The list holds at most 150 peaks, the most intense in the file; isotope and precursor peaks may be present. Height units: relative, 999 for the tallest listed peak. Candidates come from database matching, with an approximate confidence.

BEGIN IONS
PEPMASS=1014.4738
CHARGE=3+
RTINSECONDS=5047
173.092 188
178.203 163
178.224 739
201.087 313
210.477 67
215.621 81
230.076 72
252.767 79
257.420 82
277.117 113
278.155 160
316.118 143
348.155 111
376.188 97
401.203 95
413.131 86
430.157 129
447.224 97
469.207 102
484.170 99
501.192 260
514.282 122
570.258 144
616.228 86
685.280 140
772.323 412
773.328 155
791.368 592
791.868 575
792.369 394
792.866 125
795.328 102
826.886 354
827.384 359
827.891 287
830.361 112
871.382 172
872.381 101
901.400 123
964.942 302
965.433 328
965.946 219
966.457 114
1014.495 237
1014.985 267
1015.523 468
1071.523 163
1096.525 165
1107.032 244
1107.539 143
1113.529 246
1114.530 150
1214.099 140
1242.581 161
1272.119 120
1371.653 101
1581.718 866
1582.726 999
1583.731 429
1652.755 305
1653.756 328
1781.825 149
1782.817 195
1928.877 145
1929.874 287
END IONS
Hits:
  AEDNADTLALVFEAPNQEK[GG]VSDYEMK	99%
Mods: a diglycine remnant of ubiquitin on K19
Chemical formula: C130H201N33O49S
Theoretical neutral mass: 3040.3972 Da
Intensity explained: 74%
Taxon: Homo sapiens
Peak assignments: 278.155 y2, 570.258 y4, 685.280 y5, 772.323 y6, 871.382 y7, 1242.581 y9, 1581.718 y12, 791.368 y12²⁺, 1652.755 y13, 826.886 y13²⁺, 1781.825 y14, 964.942 y15²⁺, 201.087 b2, 316.118 b3, 430.157 b4, 501.192 b5, 616.228 b6, 830.361 b8, 901.400 b9, 1113.529 b11, 1928.877 b18, 277.117 y4-NH3²⁺, 413.131 b4-NH3, 484.170 b5-NH3, 1096.525 b11-NH3, 1371.653 b13-H2O, 1782.817 b17-NH3, 173.092 a2, 230.076 DN internal, 348.155 FEA internal, 376.188 VFE internal, 401.203 ADTL internal, 447.224 VFEA internal, 469.207 PNQE internal, 773.328 y6 13C, 791.868 y12²⁺ 13C, 792.369 y12²⁺ 13C2, 792.866 y12²⁺ 13C3, 827.384 y13²⁺ 13C, 827.891 y13²⁺ 13C2, 872.381 y7 13C, 1114.530 b11 13C, 1582.726 y12 13C, 1583.731 y12 13C2, 1653.756 y13 13C, 1929.874 b18 13C

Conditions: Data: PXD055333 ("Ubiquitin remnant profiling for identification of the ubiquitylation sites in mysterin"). Species sampled: Homo sapiens. Recorded for this sample: strain: HEK293T; material: cells; genotype: mysterin wild type overexpression; extract: K-ε-GG ubiquitin remnant peptide enrichment. Enzymatic digestion was performed using trypsin. Fragment spectra were generated by HCD and measured on Orbitrap Fusion Lumos.